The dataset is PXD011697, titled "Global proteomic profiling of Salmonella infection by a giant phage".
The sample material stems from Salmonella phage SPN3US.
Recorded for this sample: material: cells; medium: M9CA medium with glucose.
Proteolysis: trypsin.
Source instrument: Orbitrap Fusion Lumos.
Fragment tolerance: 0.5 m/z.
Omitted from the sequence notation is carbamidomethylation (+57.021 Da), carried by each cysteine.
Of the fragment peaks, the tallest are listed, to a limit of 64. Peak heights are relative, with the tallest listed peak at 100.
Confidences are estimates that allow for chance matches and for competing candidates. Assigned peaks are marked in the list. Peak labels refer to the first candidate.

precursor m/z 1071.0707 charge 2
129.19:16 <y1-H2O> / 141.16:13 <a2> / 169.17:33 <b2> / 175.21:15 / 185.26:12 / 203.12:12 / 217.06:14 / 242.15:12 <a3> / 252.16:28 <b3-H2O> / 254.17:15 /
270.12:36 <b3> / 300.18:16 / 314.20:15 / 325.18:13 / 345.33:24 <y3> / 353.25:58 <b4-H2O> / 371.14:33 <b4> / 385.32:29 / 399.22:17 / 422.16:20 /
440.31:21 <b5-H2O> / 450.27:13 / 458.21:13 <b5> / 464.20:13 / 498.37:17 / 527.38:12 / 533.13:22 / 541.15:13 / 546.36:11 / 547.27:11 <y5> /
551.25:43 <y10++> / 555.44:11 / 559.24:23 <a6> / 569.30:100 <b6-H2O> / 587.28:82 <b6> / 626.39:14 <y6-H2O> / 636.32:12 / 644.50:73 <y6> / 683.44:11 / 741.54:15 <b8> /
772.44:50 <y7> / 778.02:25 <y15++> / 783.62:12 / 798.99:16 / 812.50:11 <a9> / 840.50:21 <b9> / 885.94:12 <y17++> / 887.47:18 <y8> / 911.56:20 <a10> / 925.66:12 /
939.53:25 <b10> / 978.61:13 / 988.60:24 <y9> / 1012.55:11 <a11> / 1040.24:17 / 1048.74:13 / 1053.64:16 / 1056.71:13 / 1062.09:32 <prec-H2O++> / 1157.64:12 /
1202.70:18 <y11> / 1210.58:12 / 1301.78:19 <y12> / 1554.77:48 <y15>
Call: PATTSEPGVVTLTDKPSDVVK (99%)
Mods: none | Monoisotopic mass: 2140.1263 Da | Protein: Uncharacterized protein (SPN3US_0169, G5DER2) | Protein's organism: Salmonella phage | Neutral mass: 2140.127 Da